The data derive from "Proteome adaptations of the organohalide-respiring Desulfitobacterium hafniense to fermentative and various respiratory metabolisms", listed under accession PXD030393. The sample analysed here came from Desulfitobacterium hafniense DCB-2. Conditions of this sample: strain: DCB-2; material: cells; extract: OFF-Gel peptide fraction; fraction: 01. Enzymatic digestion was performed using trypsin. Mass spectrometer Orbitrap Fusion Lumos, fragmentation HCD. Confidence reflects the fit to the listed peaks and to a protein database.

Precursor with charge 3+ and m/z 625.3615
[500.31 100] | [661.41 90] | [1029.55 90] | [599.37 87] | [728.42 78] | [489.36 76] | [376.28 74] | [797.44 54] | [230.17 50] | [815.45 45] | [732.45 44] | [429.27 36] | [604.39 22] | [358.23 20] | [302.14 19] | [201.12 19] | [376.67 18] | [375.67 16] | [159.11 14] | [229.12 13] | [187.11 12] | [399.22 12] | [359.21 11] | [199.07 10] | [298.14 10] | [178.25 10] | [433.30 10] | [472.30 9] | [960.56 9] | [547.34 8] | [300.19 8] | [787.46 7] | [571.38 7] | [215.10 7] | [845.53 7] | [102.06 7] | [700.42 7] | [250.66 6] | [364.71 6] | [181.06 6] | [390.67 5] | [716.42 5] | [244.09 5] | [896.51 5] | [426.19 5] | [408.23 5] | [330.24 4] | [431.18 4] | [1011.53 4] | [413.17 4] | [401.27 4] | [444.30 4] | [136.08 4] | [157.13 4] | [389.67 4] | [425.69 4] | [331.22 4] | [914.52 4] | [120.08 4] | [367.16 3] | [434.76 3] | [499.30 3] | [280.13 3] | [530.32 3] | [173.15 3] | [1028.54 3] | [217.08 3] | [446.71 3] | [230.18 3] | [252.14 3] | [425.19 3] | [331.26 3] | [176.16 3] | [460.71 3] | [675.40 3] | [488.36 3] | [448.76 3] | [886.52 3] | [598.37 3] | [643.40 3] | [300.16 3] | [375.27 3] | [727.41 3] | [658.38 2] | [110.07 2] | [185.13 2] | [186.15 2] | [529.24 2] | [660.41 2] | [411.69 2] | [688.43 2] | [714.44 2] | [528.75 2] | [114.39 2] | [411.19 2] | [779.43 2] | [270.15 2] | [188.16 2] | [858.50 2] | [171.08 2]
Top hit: [TMT6plex]-QAAVESVDLAGDIK[TMT6plex]
Confidence: 99%
Calculated mass: 1873.0562 Da | Precursor mass error: +3.4 ppm | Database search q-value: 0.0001
Annotated peaks: b3 (500.31) | y4 (661.41) | b8 (1029.55) | b4 (599.37) | b5 (728.42) | y2 (489.36) | y1 (376.28) | b6-H2O (797.44) | cleaved tag (230.17) | b6 (815.45) | y5 (732.45) | b2 (429.27) | y3 (604.39) | b1 (358.23) | int. SVD (302.14) | int. VE-CO (201.12) | int. SV-CO (159.11) | int. VE (229.12) | int. SV (187.11) | int. VDLA (399.22) | int. ES-H2O (199.07) | y7 (960.56) | a6 (787.46) | a4 (571.38) | int. VD (215.10) | y6 (845.53) | imm. E (102.06) | a5 (700.42) | int. AGD (244.09) | b7-H2O (896.51) | a1 (330.24) | int. ESVD (431.18) | b8-H2O (1011.53) | a2 (401.27) | int. LA-CO (157.13) | b7 (914.52) | y8²⁺ (530.32) | int. ES (217.08) | a7 (886.52) | y4-H2O (643.40) | int. AVE (300.16) | int. LA (185.13) | y5-H2O (714.44)